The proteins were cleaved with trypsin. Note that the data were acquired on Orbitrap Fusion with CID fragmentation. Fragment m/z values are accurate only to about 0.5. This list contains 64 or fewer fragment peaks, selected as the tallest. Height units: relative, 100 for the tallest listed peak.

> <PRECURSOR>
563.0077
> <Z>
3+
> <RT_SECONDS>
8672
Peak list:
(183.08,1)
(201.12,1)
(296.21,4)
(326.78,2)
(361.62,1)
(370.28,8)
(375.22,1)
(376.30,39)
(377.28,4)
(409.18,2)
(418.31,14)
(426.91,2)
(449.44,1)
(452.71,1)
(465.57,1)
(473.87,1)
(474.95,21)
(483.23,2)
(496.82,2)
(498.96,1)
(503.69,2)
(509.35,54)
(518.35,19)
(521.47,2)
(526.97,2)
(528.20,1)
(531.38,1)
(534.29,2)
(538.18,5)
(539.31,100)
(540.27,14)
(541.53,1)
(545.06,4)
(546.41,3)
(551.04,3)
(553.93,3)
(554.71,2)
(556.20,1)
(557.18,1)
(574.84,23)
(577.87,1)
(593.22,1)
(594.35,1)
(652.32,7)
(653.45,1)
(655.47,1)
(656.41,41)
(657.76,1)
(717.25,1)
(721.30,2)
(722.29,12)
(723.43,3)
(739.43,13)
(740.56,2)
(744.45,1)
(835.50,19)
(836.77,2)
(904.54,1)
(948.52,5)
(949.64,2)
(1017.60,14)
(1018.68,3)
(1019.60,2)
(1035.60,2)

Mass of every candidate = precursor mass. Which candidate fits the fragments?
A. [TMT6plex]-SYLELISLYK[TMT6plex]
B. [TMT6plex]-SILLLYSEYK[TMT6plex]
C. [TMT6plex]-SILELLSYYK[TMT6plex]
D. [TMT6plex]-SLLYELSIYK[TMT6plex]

[TMT6plex]-SYLELISLYK[TMT6plex], option A.

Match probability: 99%
Peak assignments:
  376.30 y(1)
  539.31 y(2)
  652.32 y(3)
  326.78 y(3)²⁺
  739.43 y(4)
  370.28 y(4)²⁺
  722.29 b(4)
  835.50 b(5)
  948.52 b(6)
  474.95 b(6)²⁺
  1035.60 b(7)
  518.35 b(7)²⁺
  574.84 b(8)²⁺
  656.41 b(9)²⁺
  1017.60 b(7)-H2O
  509.35 b(7)-H2O²⁺
  377.28 y(1) 13C
  540.27 y(2) 13C
  653.45 y(3) 13C
  723.43 b(4) 13C
  740.56 y(4) 13C
  949.64 b(6) 13C
  1018.68 b(7)-H2O 13C